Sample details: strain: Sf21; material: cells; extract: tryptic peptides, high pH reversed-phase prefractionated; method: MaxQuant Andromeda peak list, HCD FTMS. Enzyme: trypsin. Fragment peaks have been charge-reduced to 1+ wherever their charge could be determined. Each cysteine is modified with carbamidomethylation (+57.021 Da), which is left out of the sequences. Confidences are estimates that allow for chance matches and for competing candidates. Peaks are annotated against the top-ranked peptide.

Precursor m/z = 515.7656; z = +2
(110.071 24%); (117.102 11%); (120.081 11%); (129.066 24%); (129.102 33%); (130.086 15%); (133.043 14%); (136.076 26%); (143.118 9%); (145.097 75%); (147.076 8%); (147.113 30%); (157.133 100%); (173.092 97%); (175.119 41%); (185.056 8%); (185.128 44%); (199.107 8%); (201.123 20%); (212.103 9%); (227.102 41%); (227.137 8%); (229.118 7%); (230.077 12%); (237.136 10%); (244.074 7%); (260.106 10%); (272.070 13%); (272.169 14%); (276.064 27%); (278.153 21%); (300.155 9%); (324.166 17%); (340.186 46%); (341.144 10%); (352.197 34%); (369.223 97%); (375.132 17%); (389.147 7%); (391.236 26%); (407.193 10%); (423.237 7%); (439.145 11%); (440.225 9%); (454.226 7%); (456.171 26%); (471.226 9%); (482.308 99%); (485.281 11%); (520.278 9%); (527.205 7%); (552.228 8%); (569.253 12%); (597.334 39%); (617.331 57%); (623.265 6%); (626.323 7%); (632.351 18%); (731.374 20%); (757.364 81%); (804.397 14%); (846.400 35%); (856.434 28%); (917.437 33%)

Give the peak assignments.
147.113 (y(1) +K), 278.153 (y(2) +M), 391.236 (y(3) +L), 520.278 (y(4) +E), 617.331 (y(5) +P), 731.374 (y(6) +N), 846.400 (y(7) +D), 917.437 (y(8) +A), 185.128 (b(2) +LA), 300.155 (b(3) +D), 129.102 (y(1)-H2O), 130.086 (y(1)-NH3), 623.265 (b(6)-NH3), 157.133 (a(2)), 340.186 (internal-PEL), 341.144 (internal-NPE), 454.226 (internal-NPEL), 456.171 (internal-DNPE), 471.226 (internal-PELM)

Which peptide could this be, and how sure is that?
  LADNPELMK (high, 99%)